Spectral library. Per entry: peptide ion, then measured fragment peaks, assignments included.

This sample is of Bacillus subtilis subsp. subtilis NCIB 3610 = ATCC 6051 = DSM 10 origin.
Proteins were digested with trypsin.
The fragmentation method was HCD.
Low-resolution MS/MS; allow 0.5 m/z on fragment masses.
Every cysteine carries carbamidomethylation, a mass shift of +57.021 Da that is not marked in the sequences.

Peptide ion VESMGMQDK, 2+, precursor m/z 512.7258
201.10	63	a2
202.01	6	?
214.21	2	?
216.19	3	?
217.13	3	?
219.10	2	?
226.13	3	?
229.20	44	b2
230.14	4	?
234.17	5	?
240.17	4	?
244.08	9	y2-H2O
245.01	3	?
258.13	6	?
259.13	2	?
262.20	9	y2
276.05	9	?
298.18	8	b3-H2O
312.03	2	?
315.20	3	?
316.17	12	b3
317.18	4	?
318.40	2	?
328.13	2	?
330.17	3	?
331.20	4	?
333.16	3	?
353.29	4	?
354.19	3	?
355.19	5	?
357.12	3	?
366.07	2	?
371.12	2	?
372.13	8	y3-H2O
373.20	13	y3-NH3
375.14	4	?
387.18	5	?
388.15	3	?
390.20	11	y3
400.77	11	?
407.10	4	?
409.97	3	?
415.03	3	?
424.11	5	?
430.22	2	?
432.07	4	?
436.46	3	?
439.06	2	?
440.13	2	?
442.28	4	?
443.96	5	?
445.25	3	?
446.85	10	?
448.11	5	?
449.12	2	?
454.38	3	?
460.13	3	?
464.14	2	?
466.98	2	?
468.09	3	?
469.18	2	?
472.98	3	?
475.96	4	?
477.09	3	?
481.19	3	?
482.09	5	?
483.06	3	?
486.19	3	b5-H2O
488.18	3	?
491.10	2	?
494.96	11	?
496.26	5	?
503.55	4	?
504.31	11	?
516.13	3	?
521.18	7	y4
522.16	3	y4 13C
560.21	4	y5-H2O
561.20	4	?
578.13	35	y5
579.21	8	y5 13C
647.24	5	?
648.29	5	?
650.17	4	?
709.26	14	y6
710.27	3	y6 13C
748.32	3	?
749.24	7	?
778.29	3	y7-H2O
779.36	4	?
796.31	100	y7
797.41	22	y7 13C
835.36	5	?
836.35	15	?
837.35	3	?
907.26	10	y8-H2O
908.28	6	?
923.44	4	?
925.29	25	y8
926.30	7	y8 13C
P(correct): 99%

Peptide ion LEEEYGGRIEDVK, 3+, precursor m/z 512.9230
211.08	10	?
213.10	6	?
215.19	70	a2
216.11	8	?
227.23	8	?
228.21	14	y2-H2O
229.19	9	?
230.12	17	?
231.07	26	?
235.08	16	?
236.05	6	?
241.14	17	?
243.11	35	b2
244.05	7	?
246.20	100	y2
247.11	14	?
248.13	5	?
251.05	14	?
258.19	9	?
259.16	23	?
265.09	5	?
269.13	46	?
270.04	5	?
271.10	5	?
275.14	5	?
277.14	4	?
312.14	11	?
340.10	15	?
356.13	6	?
358.19	4	?
361.15	6	?
370.12	6	?
383.88	31	?
388.09	6	?
396.34	6	?
409.11	14	y7²⁺
410.20	5	?
417.20	4	?
426.57	4	?
434.21	9	?
435.22	7	?
436.12	5	?
437.40	11	y8²⁺
448.38	23	?
482.37	5	?
487.29	7	?
490.59	5	?
495.23	5	?
503.87	11	?
519.01	25	y9²⁺
520.28	5	?
535.20	8	?
536.20	6	?
537.16	5	?
538.18	19	?
539.14	6	?
540.21	5	?
574.50	6	?
583.50	19	y10²⁺
616.09	5	?
628.16	15	?
629.32	6	?
633.24	4	?
638.75	14	?
639.41	6	?
647.98	58	y11²⁺
669.22	5	?
685.18	18	?
686.26	7	?
703.52	19	?
712.46	39	y12²⁺
739.19	5	?
756.26	29	?
757.28	10	?
762.20	7	?
766.31	11	?
767.30	9	?
791.30	21	?
792.35	7	?
852.33	8	?
869.31	4	?
873.39	15	y8
874.44	5	y8 13C
895.40	7	?
920.24	11	?
921.22	7	?
1019.37	5	?
1031.38	15	?
1032.42	6	?
1036.46	14	y9
1037.66	8	?
1049.43	48	?
1050.48	23	?
1148.43	7	?
1149.41	5	?
1160.37	8	?
1161.48	8	?
1165.48	4	y10
1178.49	24	?
1179.53	14	?
P(correct): 99%

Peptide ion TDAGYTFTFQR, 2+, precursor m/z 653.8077
211.08	5	?
213.08	4	?
214.12	4	?
217.08	100	b2
217.99	13	?
221.12	6	?
231.14	5	?
237.17	5	?
244.14	7	?
245.09	9	?
246.11	6	?
247.09	10	?
264.12	9	?
265.11	7	?
270.11	7	b3-H2O
272.01	5	?
274.09	7	?
275.09	4	?
276.11	5	?
278.09	9	?
286.15	8	?
288.15	14	b3
291.26	13	?
292.14	10	?
298.14	7	?
299.19	8	?
300.13	4	?
303.13	8	y2
304.18	5	?
315.16	5	?
316.21	32	?
317.16	13	?
322.36	5	?
327.15	10	b4-H2O
330.05	4	?
335.15	7	?
345.23	8	b4
361.99	5	?
375.30	5	?
379.01	4	?
389.19	11	?
390.13	7	?
391.28	4	?
393.05	6	?
406.08	13	?
407.11	6	?
411.14	6	?
416.01	7	?
428.20	4	?
429.20	8	?
430.25	6	?
433.20	6	y3-NH3
445.16	4	?
450.12	15	y3
451.32	6	y3 13C
460.13	4	?
462.20	5	?
463.11	4	?
470.18	5	?
473.07	7	?
480.21	13	a5
487.23	6	?
488.16	21	?
489.09	6	?
490.18	6	?
501.21	4	?
507.26	11	?
508.38	11	b5
516.17	4	?
534.20	4	y4-NH3
537.06	6	?
551.18	25	y4
552.29	7	y4 13C
616.23	5	?
636.05	6	?
637.03	4	?
645.11	17	?
677.16	7	?
678.20	7	?
698.31	44	y5
699.36	7	y5 13C
755.22	5	?
764.24	17	?
765.29	22	?
782.16	4	?
799.33	81	y6
800.34	23	y6 13C
801.27	4	?
802.38	8	?
877.36	7	?
878.36	14	?
962.38	20	y7
963.44	6	y7 13C
990.34	5	?
991.52	15	?
1001.35	6	y8-H2O
1019.51	45	y8
1020.47	13	y8 13C
1090.47	27	y9
1091.47	15	y9 13C
P(correct): 99%

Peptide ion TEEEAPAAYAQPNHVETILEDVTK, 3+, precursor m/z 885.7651
201.13	15	?
203.09	55	a2
212.11	12	?
213.22	22	?
215.12	16	?
215.92	14	?
230.17	13	?
231.21	95	b2
240.12	66	?
241.14	33	?
243.13	16	?
248.20	30	y2
251.02	12	?
258.91	51	?
266.12	17	?
280.09	15	?
284.18	19	?
286.30	15	?
298.14	19	?
308.15	14	?
309.00	17	?
311.25	12	?
312.10	22	?
324.38	15	?
326.26	15	?
330.29	44	?
331.09	13	?
341.02	21	?
342.09	28	b3-H2O
347.38	17	y3
360.12	64	b3
361.14	14	b3 13C
375.11	25	?
377.23	14	?
386.25	13	?
395.19	27	?
397.11	14	?
403.23	37	?
413.19	30	?
431.19	16	?
437.32	21	?
441.30	12	?
446.19	19	?
453.10	21	?
462.36	18	y4
471.17	19	b4-H2O
474.12	23	?
475.12	28	?
480.39	21	?
486.93	23	?
489.06	21	b4
492.48	13	?
497.14	12	?
515.27	19	?
525.03	16	?
542.03	16	?
549.58	36	?
559.01	16	?
560.17	15	?
572.16	18	?
574.20	17	?
591.16	26	y5
602.12	27	?
638.18	13	?
641.12	20	?
642.70	20	?
643.75	14	?
657.15	20	b6
674.10	16	?
675.35	14	?
699.84	13	?
704.21	20	y6
738.84	16	?
739.64	14	?
747.37	14	?
754.32	13	?
771.31	13	?
774.36	23	?
800.49	14	?
821.65	13	?
833.37	24	?
846.96	15	?
867.33	18	?
868.37	31	?
869.40	12	?
873.35	15	?
874.35	20	?
875.14	13	?
875.75	17	?
1004.51	19	?
1033.59	16	?
1035.35	13	?
1047.36	15	?
1048.80	100	y19²⁺
1097.42	16	?
1098.44	27	?
1102.60	13	?
1103.40	13	?
1146.60	16	y10
1148.68	19	y21²⁺
P(correct): 99%

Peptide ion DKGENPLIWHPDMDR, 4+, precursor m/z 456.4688
201.20	11	?
211.10	26	?
212.09	8	?
213.14	10	?
225.17	6	?
226.16	11	?
227.13	7	?
228.06	7	?
229.19	60	?
241.26	8	?
244.15	16	b2
272.25	13	?
287.22	6	?
296.11	9	?
297.11	6	?
300.21	7	?
301.14	7	?
307.18	13	?
308.22	6	?
310.19	9	?
312.50	7	?
315.16	9	?
317.42	27	?
321.24	7	?
322.16	16	?
323.09	14	?
324.15	31	?
325.15	19	?
340.21	7	?
341.14	8	?
343.08	20	?
355.22	9	?
357.22	9	?
364.64	14	?
367.25	8	?
373.25	6	?
376.59	8	?
377.49	8	?
378.60	12	?
385.85	58	y6²⁺
393.12	13	?
394.19	11	?
395.05	6	?
398.03	6	?
399.05	6	?
406.21	6	?
411.02	8	?
412.11	8	?
413.05	6	?
414.14	12	?
415.12	9	?
419.43	14	?
421.22	23	y3
422.36	6	y3 13C
427.34	24	?
428.22	22	?
430.26	13	?
437.17	28	?
438.24	25	?
439.20	12	?
443.20	8	?
447.62	25	?
454.42	21	?
470.30	11	?
473.06	8	?
478.88	22	y7²⁺
499.10	9	?
500.65	10	?
509.19	6	?
527.14	33	?
528.10	7	?
535.59	62	y8²⁺
544.17	56	b5
545.22	21	b5 13C
556.00	6	?
557.15	7	?
572.23	18	?
573.21	8	?
591.88	17	y9²⁺
619.23	11	?
625.30	6	?
627.12	12	?
628.18	9	?
633.14	100	y5
634.19	26	y5 13C
635.20	6	?
640.01	7	?
641.16	15	b6
642.26	7	b6 13C
647.20	6	?
683.27	11	?
684.33	12	?
701.26	89	?
702.28	26	?
754.12	6	?
755.27	14	?
756.37	8	?
770.21	23	y6
771.34	6	y6 13C
956.40	6	y7
P(correct): 99%

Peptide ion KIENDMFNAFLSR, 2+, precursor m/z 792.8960
213.17	19	?
214.15	22	a2
215.12	13	?
224.07	22	b2-H2O
225.10	22	b2-NH3
226.09	15	?
227.19	38	?
228.22	22	?
230.12	21	?
242.13	25	b2
243.19	25	?
244.18	31	?
245.14	13	?
247.16	14	?
257.19	20	?
258.14	31	?
262.19	19	y2
263.10	70	?
270.11	11	?
275.23	21	?
279.05	16	?
280.18	12	?
297.14	15	?
315.20	31	?
324.03	19	?
326.17	17	?
328.23	11	?
330.23	11	?
333.27	18	?
336.81	13	?
341.16	20	?
342.15	49	?
343.13	11	?
353.08	12	b3-H2O
358.16	21	?
359.17	21	?
361.03	13	?
362.16	12	?
371.10	14	b3
375.12	27	y3
376.13	100	?
377.16	17	?
393.25	11	?
394.12	42	?
425.21	11	?
446.26	23	?
450.17	18	?
462.26	15	?
468.13	14	b4-NH3
471.98	11	?
478.15	15	?
479.21	22	?
489.41	33	?
505.19	12	y4-NH3
507.11	35	?
521.27	12	?
522.14	31	y4
523.17	15	?
526.93	12	?
536.23	18	?
539.13	60	?
540.13	22	?
544.16	29	?
555.19	13	?
557.07	11	?
583.25	13	b5-NH3
591.60	12	?
593.40	22	y5
594.31	16	?
600.17	16	b5
602.13	13	?
620.13	22	?
647.13	12	?
652.59	25	?
662.29	13	?
680.13	19	?
704.24	12	?
707.16	25	y6
708.22	30	?
722.36	11	?
739.28	46	?
775.35	18	?
784.84	47	?
836.09	13	?
837.24	11	?
853.42	87	?
854.39	41	y7
855.29	38	?
966.43	55	?
967.70	20	?
985.38	28	y8
986.37	60	?
987.42	24	?
996.40	11	?
1097.46	37	?
1100.50	16	y9
1101.47	39	?
1102.41	14	?
1109.47	18	?
1180.47	17	?
P(correct): 99%